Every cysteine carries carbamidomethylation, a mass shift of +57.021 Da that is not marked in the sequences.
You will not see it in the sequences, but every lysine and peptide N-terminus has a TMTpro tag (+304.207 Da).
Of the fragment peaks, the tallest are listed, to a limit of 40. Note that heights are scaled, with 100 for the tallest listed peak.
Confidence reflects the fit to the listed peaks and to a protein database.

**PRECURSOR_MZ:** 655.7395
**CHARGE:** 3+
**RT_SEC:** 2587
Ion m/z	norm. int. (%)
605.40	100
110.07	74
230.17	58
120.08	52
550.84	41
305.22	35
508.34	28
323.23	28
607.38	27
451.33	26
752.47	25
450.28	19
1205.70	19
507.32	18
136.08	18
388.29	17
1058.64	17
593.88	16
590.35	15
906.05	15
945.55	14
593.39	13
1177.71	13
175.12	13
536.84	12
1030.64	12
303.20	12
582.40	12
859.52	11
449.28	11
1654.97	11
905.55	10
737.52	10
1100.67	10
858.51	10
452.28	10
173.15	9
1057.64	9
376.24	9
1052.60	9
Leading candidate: KFESLFPGK
Posterior probability: 0.99
PTMs: only the fixed ones | Precursor error: +2.5 ppm | Explained intensity: 41% | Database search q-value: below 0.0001 | Protein match: Protein flightless-1 homolog (Flii, Q9JJ28) | Location: 1009-1017 | Taxon: Mus musculus | Observed mass: 1964.197 Da | Residues the ladder does not order: F2-E3, G8-K9
Labelled peaks:
- 605.40: y3
- 120.08: imm F
- 550.84: b4++
- 305.22: cleaved tag
- 508.34: y2
- 607.38: b5++
- 752.47: y4
- 507.32: b3++
- 303.20: y3++
- 737.52: b1
- 1100.67: b4

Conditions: The sample is from Mus musculus. Experimental condition: material: medial prefrontal cortex. The protein sample was treated with trypsin for digestion. Instrument: Orbitrap Fusion Lumos.